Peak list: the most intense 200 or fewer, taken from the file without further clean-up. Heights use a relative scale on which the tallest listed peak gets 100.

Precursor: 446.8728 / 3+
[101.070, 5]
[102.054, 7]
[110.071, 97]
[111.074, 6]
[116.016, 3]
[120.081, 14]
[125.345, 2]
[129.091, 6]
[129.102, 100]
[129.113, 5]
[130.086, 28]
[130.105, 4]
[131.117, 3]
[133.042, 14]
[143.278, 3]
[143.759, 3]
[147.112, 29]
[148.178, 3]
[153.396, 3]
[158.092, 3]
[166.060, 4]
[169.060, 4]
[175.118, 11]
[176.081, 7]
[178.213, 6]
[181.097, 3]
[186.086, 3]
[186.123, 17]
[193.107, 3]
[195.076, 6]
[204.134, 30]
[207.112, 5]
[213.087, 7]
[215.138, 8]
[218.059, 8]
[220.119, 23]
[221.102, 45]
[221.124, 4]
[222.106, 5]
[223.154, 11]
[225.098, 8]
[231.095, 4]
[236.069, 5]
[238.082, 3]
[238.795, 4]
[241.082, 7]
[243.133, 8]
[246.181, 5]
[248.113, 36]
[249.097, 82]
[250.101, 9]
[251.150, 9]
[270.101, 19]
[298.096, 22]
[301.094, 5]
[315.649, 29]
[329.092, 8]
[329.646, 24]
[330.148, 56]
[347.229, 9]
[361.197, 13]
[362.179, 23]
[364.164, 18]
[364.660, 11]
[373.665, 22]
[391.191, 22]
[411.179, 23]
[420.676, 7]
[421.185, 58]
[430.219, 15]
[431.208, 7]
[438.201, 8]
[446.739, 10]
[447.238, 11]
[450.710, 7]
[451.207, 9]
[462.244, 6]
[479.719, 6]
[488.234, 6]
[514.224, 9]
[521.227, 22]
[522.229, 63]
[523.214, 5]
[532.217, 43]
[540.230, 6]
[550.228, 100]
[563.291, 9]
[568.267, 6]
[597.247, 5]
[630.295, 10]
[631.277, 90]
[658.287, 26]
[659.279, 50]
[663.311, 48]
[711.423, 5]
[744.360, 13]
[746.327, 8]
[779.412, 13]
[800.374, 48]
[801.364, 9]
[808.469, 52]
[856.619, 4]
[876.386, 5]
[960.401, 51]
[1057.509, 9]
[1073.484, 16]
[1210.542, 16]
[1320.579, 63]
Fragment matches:
y1: 147.11
y2: 204.13
y3: 364.16
y4: 421.19
y5: 550.23
y6: 663.31
y7: 800.37
y8: 960.40
y9: 1073.48
y10: 1210.54
y1-H2O: 129.10
y1-NH3: 130.09
y2-H2O: 186.12
y5-H2O: 532.22
b2-H2O: 248.11
b2-NH3: 249.10
b3-H2O: 361.20
b3-NH3: 362.18
b4-H2O: 521.23
b5-H2O: 658.29
b5-H2O++: 329.65
b7-H2O++: 450.71
a1: 101.07
internal-IE-CO: 215.14
internal-GC[Carbamidomethyl]: 218.06
internal-HI-CO: 223.15
internal-IE: 243.13
internal-HI: 251.15
internal-C[Carbamidomethyl]H-CO: 270.10
internal-C[Carbamidomethyl]H: 298.10
internal-HIC[Carbamidomethyl]: 411.18
imm. E: 102.05
imm. H: 110.07
imm. C(cam): 133.04
imm. H iso1: 111.07
y1-H2O iso1: 130.11
b2-NH3 iso1: 250.10
Possible sequences:
1. QHIC[Carbamidomethyl]HIEGC[Carbamidomethyl]GK - very high
Theoretical neutral mass: 1337.5969 Da
Error: -0.2 ppm
Share of listed intensity explained: 55%
Cleavages seen: 10 of 10
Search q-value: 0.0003
Observed mass: 1337.597 Da
Order not fixed by the main ion series: none

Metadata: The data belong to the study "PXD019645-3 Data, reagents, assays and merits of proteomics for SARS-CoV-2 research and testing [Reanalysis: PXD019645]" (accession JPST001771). Conditions of this sample: material: cells. Protease used: trypsin. The spectra were recorded on Orbitrap Fusion Lumos.